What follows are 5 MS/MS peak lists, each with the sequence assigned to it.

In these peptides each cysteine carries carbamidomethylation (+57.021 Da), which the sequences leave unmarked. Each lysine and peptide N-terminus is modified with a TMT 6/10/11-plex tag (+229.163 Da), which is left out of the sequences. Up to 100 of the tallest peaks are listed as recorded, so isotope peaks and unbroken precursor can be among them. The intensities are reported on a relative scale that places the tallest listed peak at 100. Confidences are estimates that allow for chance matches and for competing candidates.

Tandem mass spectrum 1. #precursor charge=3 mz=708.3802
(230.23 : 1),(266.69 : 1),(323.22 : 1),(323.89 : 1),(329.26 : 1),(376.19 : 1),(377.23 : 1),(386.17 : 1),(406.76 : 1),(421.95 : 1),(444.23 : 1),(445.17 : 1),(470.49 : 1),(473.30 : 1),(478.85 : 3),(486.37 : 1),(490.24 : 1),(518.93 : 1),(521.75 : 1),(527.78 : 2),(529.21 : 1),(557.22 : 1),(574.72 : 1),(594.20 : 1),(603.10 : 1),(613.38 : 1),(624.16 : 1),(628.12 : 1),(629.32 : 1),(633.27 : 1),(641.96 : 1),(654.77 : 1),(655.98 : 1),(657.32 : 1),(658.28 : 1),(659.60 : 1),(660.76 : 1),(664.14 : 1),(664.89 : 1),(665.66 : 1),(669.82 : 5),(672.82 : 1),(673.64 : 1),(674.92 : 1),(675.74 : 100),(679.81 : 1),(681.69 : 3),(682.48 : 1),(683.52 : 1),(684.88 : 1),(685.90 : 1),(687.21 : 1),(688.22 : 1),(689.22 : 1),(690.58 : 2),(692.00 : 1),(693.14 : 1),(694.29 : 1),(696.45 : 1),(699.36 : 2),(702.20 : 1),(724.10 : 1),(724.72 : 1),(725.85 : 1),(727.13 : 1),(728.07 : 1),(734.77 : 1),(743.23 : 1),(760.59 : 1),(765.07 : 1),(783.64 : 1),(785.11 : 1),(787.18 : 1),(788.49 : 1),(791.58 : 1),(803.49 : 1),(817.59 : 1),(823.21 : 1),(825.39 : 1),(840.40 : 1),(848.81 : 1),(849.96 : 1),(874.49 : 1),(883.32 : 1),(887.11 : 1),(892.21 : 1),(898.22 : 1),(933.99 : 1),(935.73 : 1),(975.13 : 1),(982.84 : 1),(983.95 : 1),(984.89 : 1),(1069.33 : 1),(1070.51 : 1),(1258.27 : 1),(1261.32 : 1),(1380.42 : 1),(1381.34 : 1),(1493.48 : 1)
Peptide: VDIVSPGGDNAGS[Phospho]LRK
Estimated probability: 90%
Monoisotopic mass: 2122.1189 Da | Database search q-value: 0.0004
Identified fragments:
mz,ion
675.74,parent-98(3+)
681.69,y11-18(2+)
478.85,y7-98(2+)

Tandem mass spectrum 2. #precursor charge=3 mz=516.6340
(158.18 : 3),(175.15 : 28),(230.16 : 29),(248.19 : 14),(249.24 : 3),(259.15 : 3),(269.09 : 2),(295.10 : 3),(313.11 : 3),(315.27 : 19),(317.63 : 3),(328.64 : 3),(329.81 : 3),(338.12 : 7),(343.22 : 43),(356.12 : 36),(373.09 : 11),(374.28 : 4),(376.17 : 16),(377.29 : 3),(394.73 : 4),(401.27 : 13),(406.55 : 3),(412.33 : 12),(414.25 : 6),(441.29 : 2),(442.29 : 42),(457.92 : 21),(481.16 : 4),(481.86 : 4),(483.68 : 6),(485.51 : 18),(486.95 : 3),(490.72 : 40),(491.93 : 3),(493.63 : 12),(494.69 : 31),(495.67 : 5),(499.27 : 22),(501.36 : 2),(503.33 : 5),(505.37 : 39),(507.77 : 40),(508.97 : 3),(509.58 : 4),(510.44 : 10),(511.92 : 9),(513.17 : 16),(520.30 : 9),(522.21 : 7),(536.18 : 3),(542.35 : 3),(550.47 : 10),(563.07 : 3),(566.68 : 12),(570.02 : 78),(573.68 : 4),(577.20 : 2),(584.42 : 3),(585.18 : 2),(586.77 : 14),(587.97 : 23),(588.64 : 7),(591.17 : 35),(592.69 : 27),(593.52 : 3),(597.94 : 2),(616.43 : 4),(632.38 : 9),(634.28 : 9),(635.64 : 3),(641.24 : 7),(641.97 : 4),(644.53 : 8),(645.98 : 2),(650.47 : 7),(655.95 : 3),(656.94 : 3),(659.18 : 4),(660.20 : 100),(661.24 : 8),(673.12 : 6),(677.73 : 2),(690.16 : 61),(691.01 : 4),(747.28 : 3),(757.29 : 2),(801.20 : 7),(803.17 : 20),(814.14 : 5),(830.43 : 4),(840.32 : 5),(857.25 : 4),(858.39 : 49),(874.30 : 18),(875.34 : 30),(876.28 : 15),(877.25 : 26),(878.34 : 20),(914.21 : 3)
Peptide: IAQVCLEEK
Estimated probability: 90%
Monoisotopic mass: 1546.8795 Da | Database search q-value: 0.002
Identified fragments:
mz,ion
343.22,b1
505.37,y2
457.92,b6(2+)
315.27,a1
376.17,y1
586.77,b8(2+)
401.27,b5(2+)
634.28,y3
414.25,b2
542.35,b3
377.29,y1+i

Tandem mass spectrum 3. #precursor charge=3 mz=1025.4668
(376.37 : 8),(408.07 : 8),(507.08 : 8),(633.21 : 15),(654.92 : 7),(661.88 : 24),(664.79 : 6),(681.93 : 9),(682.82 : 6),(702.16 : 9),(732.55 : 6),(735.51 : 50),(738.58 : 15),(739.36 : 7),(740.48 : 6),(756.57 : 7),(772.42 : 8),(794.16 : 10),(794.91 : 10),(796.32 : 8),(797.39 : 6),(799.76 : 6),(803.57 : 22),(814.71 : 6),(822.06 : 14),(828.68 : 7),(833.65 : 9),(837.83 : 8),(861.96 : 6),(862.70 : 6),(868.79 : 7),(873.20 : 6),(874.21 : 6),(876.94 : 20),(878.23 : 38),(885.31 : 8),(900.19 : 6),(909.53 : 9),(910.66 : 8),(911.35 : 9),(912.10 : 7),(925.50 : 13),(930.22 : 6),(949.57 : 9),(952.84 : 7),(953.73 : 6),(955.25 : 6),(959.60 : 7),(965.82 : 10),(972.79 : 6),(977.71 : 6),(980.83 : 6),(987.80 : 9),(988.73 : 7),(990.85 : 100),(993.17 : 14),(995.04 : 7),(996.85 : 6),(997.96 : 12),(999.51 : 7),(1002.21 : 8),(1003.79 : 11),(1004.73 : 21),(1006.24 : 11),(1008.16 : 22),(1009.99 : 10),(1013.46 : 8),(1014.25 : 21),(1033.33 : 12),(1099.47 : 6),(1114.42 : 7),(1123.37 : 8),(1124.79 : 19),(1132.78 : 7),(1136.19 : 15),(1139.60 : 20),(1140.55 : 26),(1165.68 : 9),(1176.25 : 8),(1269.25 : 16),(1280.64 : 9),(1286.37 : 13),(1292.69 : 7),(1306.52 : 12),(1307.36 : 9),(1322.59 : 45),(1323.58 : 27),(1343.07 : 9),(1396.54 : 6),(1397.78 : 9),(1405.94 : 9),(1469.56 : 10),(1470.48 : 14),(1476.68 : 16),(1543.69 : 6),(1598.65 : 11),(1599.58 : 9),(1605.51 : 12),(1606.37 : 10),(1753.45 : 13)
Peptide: NDENGNCSGEGIEFPTTNLYELESR
Estimated probability: 99%
Monoisotopic mass: 3073.3774 Da | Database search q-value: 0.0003
Identified fragments:
mz,ion
735.51,y12(2+)
1322.59,y11
1323.58,y11+i
661.88,y11(2+)
803.57,b13(2+)
876.94,b14(2+)
1124.79,y9
1476.68,b12
633.21,y5
1286.37,b21(2+)
925.50,b15(2+)
1033.33,b7
1306.52,b10
1605.51,b13
1598.65,y13
1606.37,b13+i
1469.56,y12
1343.07,b22(2+)
1599.58,y13+i
702.16,b4
909.53,y7
1307.36,b10+i
949.57,y16(2+)
796.32,y6
885.31,y15(2+)
799.76,y13(2+)
873.20,b6

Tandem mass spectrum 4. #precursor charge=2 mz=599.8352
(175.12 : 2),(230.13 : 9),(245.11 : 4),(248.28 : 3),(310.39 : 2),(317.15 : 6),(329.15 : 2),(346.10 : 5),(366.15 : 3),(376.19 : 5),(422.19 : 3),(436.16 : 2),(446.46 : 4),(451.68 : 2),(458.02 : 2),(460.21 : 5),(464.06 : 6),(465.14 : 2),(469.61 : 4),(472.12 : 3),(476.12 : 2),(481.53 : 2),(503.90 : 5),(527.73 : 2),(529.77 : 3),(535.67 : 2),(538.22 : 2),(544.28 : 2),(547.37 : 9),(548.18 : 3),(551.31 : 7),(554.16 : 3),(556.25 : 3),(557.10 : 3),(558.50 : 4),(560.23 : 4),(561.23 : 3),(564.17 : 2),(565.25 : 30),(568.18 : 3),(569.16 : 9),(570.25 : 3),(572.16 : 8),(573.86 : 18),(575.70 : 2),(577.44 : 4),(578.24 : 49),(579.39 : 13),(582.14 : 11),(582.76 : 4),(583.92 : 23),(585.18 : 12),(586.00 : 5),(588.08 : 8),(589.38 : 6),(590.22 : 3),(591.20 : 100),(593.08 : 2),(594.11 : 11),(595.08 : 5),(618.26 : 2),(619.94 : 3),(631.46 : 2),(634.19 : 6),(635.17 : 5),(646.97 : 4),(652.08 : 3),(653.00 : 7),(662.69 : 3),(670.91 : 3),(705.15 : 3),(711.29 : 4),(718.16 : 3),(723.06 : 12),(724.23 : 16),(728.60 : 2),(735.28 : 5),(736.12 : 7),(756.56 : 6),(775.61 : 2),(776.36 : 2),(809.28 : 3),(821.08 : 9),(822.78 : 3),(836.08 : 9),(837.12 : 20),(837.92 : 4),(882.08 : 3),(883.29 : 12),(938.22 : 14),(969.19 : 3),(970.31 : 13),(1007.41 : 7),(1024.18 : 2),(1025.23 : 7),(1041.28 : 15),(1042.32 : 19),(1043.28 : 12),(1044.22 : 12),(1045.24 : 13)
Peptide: SFTSALTSR
Estimated probability: 99%
Monoisotopic mass: 1197.6556 Da | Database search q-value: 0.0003
Identified fragments:
mz,ion
565.25,b3
723.06,b5
836.08,b6
547.37,y5 or b3-18
464.06,b2
317.15,b1
735.28,y7
652.08,b4
705.15,b5-18
465.14,b2+i
476.12,y4
436.16,a2

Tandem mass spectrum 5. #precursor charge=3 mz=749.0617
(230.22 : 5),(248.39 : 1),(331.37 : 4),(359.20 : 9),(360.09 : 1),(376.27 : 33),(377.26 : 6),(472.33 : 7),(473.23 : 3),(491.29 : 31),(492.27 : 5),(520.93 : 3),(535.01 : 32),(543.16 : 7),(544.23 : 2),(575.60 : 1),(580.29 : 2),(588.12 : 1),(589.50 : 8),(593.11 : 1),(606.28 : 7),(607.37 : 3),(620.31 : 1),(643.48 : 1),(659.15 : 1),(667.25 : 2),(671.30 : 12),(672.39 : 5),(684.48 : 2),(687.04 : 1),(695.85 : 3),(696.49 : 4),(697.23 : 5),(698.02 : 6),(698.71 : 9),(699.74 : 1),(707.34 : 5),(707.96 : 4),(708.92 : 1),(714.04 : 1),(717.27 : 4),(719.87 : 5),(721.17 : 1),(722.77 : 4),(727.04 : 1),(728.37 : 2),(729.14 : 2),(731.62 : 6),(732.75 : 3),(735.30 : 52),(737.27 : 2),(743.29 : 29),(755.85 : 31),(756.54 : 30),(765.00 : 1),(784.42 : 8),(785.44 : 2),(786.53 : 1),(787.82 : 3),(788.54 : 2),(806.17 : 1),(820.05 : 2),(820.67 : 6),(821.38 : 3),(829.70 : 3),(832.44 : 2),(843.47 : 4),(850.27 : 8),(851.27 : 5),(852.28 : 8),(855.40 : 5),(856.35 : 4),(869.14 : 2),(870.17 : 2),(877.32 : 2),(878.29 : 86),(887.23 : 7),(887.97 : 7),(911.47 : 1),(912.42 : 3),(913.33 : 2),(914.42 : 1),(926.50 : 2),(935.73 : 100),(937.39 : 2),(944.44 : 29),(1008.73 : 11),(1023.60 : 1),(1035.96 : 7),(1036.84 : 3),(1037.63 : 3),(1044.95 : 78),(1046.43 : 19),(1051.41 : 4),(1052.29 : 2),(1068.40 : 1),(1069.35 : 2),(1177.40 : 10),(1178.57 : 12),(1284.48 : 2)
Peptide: ELAQIAGRPTEDEDDK
Estimated probability: 99%
Monoisotopic mass: 2244.1640 Da | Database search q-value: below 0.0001
Identified fragments:
mz,ion
935.73,b15(2+)
878.29,b14(2+)
735.30,y4
376.27,y1
535.01,b8(2+)
755.85,b12(2+)
491.29,y2
944.44,y15(2+)
743.29,parent-18(3+)
671.30,b4
1177.40,y8
359.20,b1
698.71,b11(2+)
784.42,b5
850.27,y5
472.33,b2
606.28,y3
377.26,y1+i
851.27,y5+i
855.40,b6
672.39,b4+i
492.27,y2+i
717.27,y4-18
912.42,b7
787.82,y12(2+)
607.37,y3+i
695.85,y10(2+)
785.44,b5+i
360.09,b1+i

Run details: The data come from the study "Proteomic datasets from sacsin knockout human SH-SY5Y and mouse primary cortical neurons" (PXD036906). The biological material was derived from Mus musculus. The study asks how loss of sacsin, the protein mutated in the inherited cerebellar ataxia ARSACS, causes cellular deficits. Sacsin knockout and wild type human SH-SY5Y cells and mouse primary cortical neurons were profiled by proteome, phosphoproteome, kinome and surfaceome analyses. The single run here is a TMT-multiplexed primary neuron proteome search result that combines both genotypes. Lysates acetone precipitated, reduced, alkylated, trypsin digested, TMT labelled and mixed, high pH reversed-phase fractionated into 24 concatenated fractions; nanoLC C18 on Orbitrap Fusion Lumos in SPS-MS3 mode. The protease here was trypsin. The technique used to fragment the peptides was CID. Fragment m/z values are accurate only to about 0.5.